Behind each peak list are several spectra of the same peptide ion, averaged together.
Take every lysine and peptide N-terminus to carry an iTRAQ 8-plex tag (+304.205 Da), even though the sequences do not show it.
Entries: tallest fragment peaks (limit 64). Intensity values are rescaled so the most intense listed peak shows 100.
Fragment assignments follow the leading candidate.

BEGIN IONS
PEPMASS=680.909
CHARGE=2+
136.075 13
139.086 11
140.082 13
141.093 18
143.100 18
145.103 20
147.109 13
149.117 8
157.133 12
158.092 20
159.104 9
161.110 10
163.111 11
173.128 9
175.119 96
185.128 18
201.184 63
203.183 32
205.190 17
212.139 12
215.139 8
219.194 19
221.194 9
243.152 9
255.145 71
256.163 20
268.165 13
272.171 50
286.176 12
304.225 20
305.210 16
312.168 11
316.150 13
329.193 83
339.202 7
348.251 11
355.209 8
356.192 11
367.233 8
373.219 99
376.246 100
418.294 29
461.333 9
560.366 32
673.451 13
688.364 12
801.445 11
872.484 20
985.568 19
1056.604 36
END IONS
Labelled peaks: {"y1 +R": 175.119, "y2 +P": 272.171, "y3 +T": 373.219, "y6 +TVD": 688.364, "y7 +L": 801.445, "y8 +A": 872.484, "y9 +I": 985.568, "b1 +A": 376.246, "b3 +IA": 560.366, "b4 +L": 673.451, "y1-17": 158.092, "y2-17": 255.145, "y3-18": 355.209, "y3-17": 356.192, "a1": 348.251, "a2": 461.333, "IA-28 internal": 157.133, "IA internal": 185.128, "LT internal": 215.139, "ALT-18 internal": 268.165, "ALT internal": 286.176, "TVD internal": 316.150, "tag ion": 305.210}
Rank 1: AIALTVDTPR
Match probability: 99%
Competing matches: -
Chemical formula: C53[13C]7H105N16[15N]O18 | Monoisotopic mass: 1359.8029 Da | Intensity explained: 56% | Backbone bonds with an ion: 7 of 9

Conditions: The sample is from Arabidopsis thaliana. The fragments were produced by HCD.